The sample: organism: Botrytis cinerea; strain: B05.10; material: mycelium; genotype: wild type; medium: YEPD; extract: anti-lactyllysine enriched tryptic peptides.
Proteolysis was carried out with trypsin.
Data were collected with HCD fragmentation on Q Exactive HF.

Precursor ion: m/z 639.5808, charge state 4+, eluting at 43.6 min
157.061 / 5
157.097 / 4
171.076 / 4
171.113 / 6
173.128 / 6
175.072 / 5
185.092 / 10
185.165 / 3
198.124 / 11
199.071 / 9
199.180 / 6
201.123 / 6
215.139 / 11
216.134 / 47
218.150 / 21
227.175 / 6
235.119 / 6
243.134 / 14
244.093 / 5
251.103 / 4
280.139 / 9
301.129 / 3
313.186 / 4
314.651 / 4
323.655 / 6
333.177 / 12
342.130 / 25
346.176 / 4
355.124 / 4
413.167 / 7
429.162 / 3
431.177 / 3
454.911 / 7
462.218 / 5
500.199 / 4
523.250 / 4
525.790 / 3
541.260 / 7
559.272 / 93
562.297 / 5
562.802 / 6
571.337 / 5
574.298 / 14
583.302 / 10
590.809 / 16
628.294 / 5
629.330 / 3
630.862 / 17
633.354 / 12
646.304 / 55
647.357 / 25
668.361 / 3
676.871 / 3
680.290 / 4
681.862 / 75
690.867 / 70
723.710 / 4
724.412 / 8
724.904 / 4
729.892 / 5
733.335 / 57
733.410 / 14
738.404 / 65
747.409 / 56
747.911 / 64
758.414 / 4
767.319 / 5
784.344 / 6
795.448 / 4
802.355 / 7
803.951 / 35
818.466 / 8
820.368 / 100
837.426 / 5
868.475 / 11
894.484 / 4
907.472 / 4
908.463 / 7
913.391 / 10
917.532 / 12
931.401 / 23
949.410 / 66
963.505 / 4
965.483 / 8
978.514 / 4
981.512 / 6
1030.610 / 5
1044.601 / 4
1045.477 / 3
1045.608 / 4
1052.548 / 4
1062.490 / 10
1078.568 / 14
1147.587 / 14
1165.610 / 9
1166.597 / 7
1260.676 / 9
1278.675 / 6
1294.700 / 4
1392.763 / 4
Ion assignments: {"y2 +AK": 218.150, "y3 +D": 333.177, "y4 +E": 462.218, "y5 +P": 559.272, "y5²⁺": 280.139, "y6 +S": 646.304, "y6²⁺": 323.655, "y7 +S": 733.335, "y8 +S": 820.368, "y9 +E": 949.410, "y10 +L": 1062.490, "b2 +SK": 216.134, "b3 +P": 313.186, "b3²⁺": 157.097, "b9": 981.512, "b10 +A": 1052.548, "b11²⁺ +A": 562.297, "b12²⁺ +G": 590.809, "b14²⁺ +IS": 690.867, "b15²⁺ +L": 747.409, "b16²⁺ +L": 803.951, "b17²⁺ +E": 868.475, "y2-NH3": 201.123, "y5-H2O": 541.260, "y6-H2O": 628.294, "y6-H2O²⁺": 314.651, "y8-H2O": 802.355, "y9-H2O": 931.401, "y10-NH3": 1045.477, "b2-H2O": 198.124, "b9-H2O": 963.505, "b14-H2O²⁺": 681.862, "b15-H2O²⁺": 738.404, "internal SS-H2O": 157.061, "internal GI": 171.113, "internal SS": 175.072, "internal PS": 185.092, "internal LL-CO": 199.180, "internal LE-CO": 215.139, "internal LL": 227.175, "internal LE": 243.134, "internal PED": 342.130, "internal PEDA": 413.167, "internal SPED": 429.162, "internal PSPSLF": 629.330, "b11²⁺ 13C": 562.802, "b15²⁺ 13C": 747.911}
Rank 1: SKPSPSLFHAAGISLLESSSPEDAK - 99%
Modified residues: none | Monoisotopic mass: 2554.2915 Da | Error: +1.0 ppm | Matched intensity: 75% | Observed mass: 2554.294 Da | Stretches of unproven order: S1-K2, S4-H9, I13-S14, A24-K25